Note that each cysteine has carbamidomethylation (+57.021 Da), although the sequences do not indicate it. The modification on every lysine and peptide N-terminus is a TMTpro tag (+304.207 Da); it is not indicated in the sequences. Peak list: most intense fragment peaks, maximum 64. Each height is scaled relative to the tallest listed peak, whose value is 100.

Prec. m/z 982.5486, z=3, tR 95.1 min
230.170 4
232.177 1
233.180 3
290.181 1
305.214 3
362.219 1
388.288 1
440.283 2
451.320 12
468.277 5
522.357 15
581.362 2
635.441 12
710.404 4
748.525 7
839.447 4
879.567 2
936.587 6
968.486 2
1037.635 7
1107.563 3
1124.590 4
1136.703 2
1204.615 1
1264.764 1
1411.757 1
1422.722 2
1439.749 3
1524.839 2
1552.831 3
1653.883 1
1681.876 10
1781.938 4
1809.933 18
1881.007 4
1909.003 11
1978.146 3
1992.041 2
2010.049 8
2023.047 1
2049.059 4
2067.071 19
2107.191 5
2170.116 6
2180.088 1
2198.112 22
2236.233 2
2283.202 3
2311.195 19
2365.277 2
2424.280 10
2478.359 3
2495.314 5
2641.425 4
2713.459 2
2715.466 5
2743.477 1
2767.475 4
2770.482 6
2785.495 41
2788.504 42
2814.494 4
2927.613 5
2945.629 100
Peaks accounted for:
| m/z | ion |
|---|---|
| 451.32 | y(1) +K |
| 522.36 | y(2) +A |
| 635.44 | y(3) +L |
| 748.53 | y(4) +L |
| 879.57 | y(5) +M |
| 440.28 | y(5)^2+ |
| 936.59 | y(6) +G |
| 1037.64 | y(7) +T |
| 1136.70 | y(8) +V |
| 1264.76 | y(9) +Q |
| 1978.15 | y(15) |
| 2107.19 | y(16) +E |
| 2236.23 | y(17) +E |
| 2365.28 | y(18) +E |
| 2478.36 | y(19) +L |
| 468.28 | b(1) +Y |
| 581.36 | b(2) +L |
| 710.40 | b(3) +E |
| 839.45 | b(4) +E |
| 968.49 | b(5) +E |
| 1124.59 | b(6) +R |
| 1439.75 | b(9) +PFA |
| 1552.83 | b(10) +I |
| 1681.88 | b(11) +E |
| 1809.93 | b(12) +Q |
| 1909.00 | b(13) +V |
| 2010.05 | b(14) +T |
| 2067.07 | b(15) +G |
| 2198.11 | b(16) +M |
| 2311.20 | b(17) +L |
| 2424.28 | b(18) +L |
| 2495.31 | b(19) +A |
| 1107.56 | b(6)-17 |
| 1204.62 | b(7)-17 |
| 1422.72 | b(9)-17 |
| 1992.04 | b(14)-18 |
| 2049.06 | b(15)-18 |
| 2180.09 | b(16)-18 |
| 1411.76 | a(9) |
| 1524.84 | a(10) |
| 1653.88 | a(11) |
| 1781.94 | a(12) |
| 1881.01 | a(13) |
| 2170.12 | a(16) |
| 2283.20 | a(17) |
| 2945.63 | precursor |
| 305.21 | cleaved tag |
Best hit: YLEEERPFAIEQVTGMLLAK (almost certain, 99%)
Chemical formula: C122[13C]14H219N27[15N]4O38S
Monoisotopic mass: 2944.6229 Da
Cleavages seen: 17 of 19
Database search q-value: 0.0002

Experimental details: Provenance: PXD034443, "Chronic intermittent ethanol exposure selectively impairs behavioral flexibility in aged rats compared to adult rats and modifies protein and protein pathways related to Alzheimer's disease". The material is from Rattus norvegicus. The sample: material: hippocampus; time: aged (70 weeks old at start); tmt mix: ethanol gavage and water gavage rats; fraction: 10. Peptides were produced with trypsin as the protease. Spectra from Q Exactive HF.